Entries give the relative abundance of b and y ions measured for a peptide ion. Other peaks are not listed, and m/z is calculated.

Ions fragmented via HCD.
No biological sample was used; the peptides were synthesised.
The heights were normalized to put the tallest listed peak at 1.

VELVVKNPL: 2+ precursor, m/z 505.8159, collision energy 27
132.102 [0.030] y1
229.118 [1.000] b2
229.155 [0.240] y2
335.218 [0.020] y6^2+
342.202 [0.440] b3
343.198 [0.200] y3
391.760 [0.050] y7^2+
441.271 [0.230] b4
456.282 [0.010] y8^2+
471.293 [0.210] y4
540.339 [0.040] b5
570.361 [0.530] y5
668.434 [0.020] b6
669.429 [0.310] y6
782.513 [0.530] y7
911.556 [0.050] y8

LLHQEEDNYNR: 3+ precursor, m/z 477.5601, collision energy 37
175.119 [0.560] y1
226.616 [0.030] y3^2+
227.175 [0.030] b2
246.650 [0.020] b4^2+
289.162 [0.830] y2
311.171 [0.040] b5^2+
341.151 [0.010] y5^2+
364.234 [0.560] b3
375.693 [0.030] b6^2+
452.225 [1.000] y3
492.293 [0.220] b4
566.268 [0.710] y4
602.753 [0.040] y9^2+
621.336 [0.230] b5
681.295 [0.400] y5
750.378 [0.050] b6
810.338 [0.090] y6
865.405 [0.080] b7
939.380 [0.070] y7
979.448 [0.030] b8
1067.439 [0.080] y8

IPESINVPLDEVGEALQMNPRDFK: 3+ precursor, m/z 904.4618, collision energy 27
147.113 [0.053] y1
211.144 [0.105] b2
294.181 [0.175] y2
340.187 [0.053] b3
409.208 [0.105] y3
427.219 [0.123] b4
518.256 [0.018] y8^2+
540.303 [0.053] b5
574.798 [0.035] y9^2+
610.316 [0.053] y10^2+
654.346 [0.088] b6
662.362 [0.158] y5
674.838 [0.018] y11^2+
703.348 [0.053] y12^2+
752.882 [0.035] y13^2+
753.414 [0.298] b7
776.405 [0.123] y6
817.404 [0.018] y14^2+
907.445 [0.140] y7
979.986 [1.000] y17^2+
1029.520 [0.158] y18^2+
1035.504 [0.123] y8
1086.541 [0.298] y19^2+
1143.083 [0.070] y20^2+
1148.588 [0.105] y9
1186.599 [0.211] y21^2+
1207.620 [0.088] b11
1209.602 [0.053] b22^2+
1219.625 [0.070] y10
1251.121 [0.140] y22^2+
1299.647 [0.070] y23^2+
1306.689 [0.035] b12
1405.689 [0.105] y12
1504.758 [0.018] y13
1958.964 [0.018] y17

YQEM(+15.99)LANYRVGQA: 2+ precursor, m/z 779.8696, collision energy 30
218.114 [0.050] y2
275.135 [0.050] y3
292.129 [0.710] b2
374.203 [0.040] y4
421.172 [0.310] b3
530.305 [0.320] y5
568.207 [0.200] b4
593.271 [0.050] b9^2+
634.309 [0.030] y11^2+
681.291 [0.090] b5
693.368 [0.360] y6
698.338 [0.030] y12^2+
752.328 [0.040] b6
807.411 [0.650] y7
878.448 [1.000] y8
991.532 [0.520] y9
1138.567 [0.240] y10
1185.536 [0.080] b9
1267.610 [0.590] y11
1284.604 [0.060] b10
1341.626 [0.030] b11

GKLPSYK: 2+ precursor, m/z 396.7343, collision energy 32
147.113 [0.190] y1
186.124 [0.600] b2
247.634 [0.020] y4^2+
299.208 [0.280] b3
310.176 [0.360] y2
368.224 [0.020] y6^2+
397.208 [0.270] y3
483.293 [0.010] b5
494.261 [1.000] y4
607.345 [0.480] y5

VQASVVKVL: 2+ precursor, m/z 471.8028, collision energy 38
132.102 [0.119] y1
228.134 [1.000] b2
231.170 [0.190] y2
299.171 [0.167] b3
356.721 [0.024] b7^2+
359.265 [0.571] y3
386.203 [0.095] b4
458.334 [0.202] y4
485.272 [0.048] b5
557.402 [0.036] y5
644.434 [0.071] y6
712.435 [0.036] b7
715.471 [0.060] y7